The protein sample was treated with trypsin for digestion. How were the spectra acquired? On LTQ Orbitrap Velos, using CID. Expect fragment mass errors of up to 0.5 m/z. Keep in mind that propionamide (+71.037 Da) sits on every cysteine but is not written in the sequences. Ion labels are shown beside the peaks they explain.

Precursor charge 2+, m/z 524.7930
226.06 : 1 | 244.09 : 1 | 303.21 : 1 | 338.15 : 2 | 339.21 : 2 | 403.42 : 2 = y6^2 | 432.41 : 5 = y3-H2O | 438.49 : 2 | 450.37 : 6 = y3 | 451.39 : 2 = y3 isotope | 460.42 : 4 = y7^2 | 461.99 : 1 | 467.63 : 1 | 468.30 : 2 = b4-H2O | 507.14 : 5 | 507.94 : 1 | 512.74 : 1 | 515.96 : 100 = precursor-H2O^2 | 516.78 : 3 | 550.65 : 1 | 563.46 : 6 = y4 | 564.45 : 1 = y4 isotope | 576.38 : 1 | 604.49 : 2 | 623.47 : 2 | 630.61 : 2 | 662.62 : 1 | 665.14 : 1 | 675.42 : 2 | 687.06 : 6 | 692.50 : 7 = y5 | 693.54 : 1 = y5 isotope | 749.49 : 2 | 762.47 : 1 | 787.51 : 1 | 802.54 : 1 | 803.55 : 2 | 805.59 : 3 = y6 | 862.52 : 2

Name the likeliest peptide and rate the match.
ENLEIFKR [0.99]

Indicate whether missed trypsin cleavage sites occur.
1 found, after K7.